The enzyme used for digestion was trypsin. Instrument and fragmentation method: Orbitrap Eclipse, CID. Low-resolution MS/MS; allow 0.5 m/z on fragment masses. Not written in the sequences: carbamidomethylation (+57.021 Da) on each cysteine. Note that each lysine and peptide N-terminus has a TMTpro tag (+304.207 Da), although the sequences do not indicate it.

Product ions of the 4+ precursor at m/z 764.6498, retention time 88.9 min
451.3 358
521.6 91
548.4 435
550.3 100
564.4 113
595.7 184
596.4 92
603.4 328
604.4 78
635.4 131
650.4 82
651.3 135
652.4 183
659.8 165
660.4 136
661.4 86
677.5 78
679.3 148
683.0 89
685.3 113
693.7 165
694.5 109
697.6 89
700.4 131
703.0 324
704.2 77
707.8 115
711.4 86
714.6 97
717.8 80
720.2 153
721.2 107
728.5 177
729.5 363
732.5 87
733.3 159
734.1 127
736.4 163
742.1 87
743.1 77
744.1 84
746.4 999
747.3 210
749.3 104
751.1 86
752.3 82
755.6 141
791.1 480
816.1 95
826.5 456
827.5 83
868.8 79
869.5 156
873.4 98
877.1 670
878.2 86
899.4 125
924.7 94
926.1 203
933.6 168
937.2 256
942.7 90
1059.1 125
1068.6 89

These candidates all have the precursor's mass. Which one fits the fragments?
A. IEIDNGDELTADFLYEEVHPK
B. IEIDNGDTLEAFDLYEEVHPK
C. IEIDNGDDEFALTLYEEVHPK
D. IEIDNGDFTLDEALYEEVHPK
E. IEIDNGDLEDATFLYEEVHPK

Best fit: A

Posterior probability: 99%
Matched peaks: 451.3 [y1], 548.4 [y2], 603.4 [y7(2+)], 660.4 [b3], 685.3 [y3], 703.0 [b10(2+)], 729.5 [b11-H2O(2+)], 791.1 [y10(2+)], 826.5 [y11(2+)], 869.5 [b13(2+)], 877.1 [y12(2+)], 926.1 [b14(2+)], 933.6 [y13(2+)]